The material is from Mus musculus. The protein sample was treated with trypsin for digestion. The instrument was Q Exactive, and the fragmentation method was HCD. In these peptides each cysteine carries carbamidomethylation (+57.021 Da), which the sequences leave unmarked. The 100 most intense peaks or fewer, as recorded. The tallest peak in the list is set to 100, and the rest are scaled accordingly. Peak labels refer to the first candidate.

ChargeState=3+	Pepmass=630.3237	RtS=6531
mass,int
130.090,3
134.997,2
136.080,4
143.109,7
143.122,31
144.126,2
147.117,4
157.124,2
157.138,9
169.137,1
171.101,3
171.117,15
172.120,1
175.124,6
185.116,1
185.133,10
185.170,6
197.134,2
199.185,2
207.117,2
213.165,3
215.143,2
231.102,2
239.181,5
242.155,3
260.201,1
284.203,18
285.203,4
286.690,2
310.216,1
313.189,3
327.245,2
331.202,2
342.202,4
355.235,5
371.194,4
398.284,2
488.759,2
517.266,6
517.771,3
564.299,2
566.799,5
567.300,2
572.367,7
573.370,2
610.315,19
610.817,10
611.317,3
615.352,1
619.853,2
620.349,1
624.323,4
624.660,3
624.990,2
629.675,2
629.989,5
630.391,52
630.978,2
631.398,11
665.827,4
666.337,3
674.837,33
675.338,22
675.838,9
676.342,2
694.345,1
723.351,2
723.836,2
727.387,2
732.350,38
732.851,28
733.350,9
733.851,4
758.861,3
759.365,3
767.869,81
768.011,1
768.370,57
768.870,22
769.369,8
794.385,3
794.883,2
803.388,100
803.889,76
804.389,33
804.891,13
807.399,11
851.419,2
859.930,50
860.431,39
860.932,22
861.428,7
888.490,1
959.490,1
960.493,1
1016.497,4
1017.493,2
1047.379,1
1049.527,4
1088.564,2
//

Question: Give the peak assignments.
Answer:
* 572.37 = y4
* 488.76 = y8++
* 517.27 = y9++ +G
* 566.80 = y10++ +V
* 610.32 = y11++ +S
* 674.84 = y12++ +E
* 732.35 = y13++ +D
* 767.87 = y14++ +A
* 803.39 = y15++ +A
* 859.93 = y16++ +L
* 611.32 = y17+++ +I
* 355.24 = b4
* 727.39 = y6-NH3
* 1016.50 = y9-NH3
* 665.83 = y12-H2O++
* 723.35 = y13-H2O++
* 723.84 = y13-NH3++
* 758.86 = y14-H2O++
* 794.39 = y15-H2O++
* 851.42 = y16-NH3++
* 624.32 = precursor-H2O+++
* 371.19 = int LAAD
* 517.77 = y9++ M+1
* 567.30 = y10++ M+1
* 573.37 = y4 M+1
* 610.82 = y11++ M+1
* 624.66 = precursor-H2O+++ M+1
* 624.99 = precursor-H2O+++ M+2
* 675.34 = y12++ M+1
* 675.84 = y12++ M+2
* 676.34 = y12++ M+3
* 732.85 = y13++ M+1
* 733.35 = y13++ M+2
* 733.85 = y13++ M+3
* 759.37 = y14-H2O++ M+1
* 768.37 = y14++ M+1
* 768.87 = y14++ M+2
* 769.37 = y14++ M+3
* 794.88 = y15-H2O++ M+1
* 803.89 = y15++ M+1
* 804.39 = y15++ M+2
* 804.89 = y15++ M+3
* 860.43 = y16++ M+1
* 860.93 = y16++ M+2
* 861.43 = y16++ M+3
* 1017.49 = y9-NH3 M+1

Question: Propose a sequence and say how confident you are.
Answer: GILAADESVGTMGN[+0.9840]RLQR - 90% / GILAADESVGTMGNRLQ[+0.9840]R - 10%
Same sequence; the site is what is uncertain.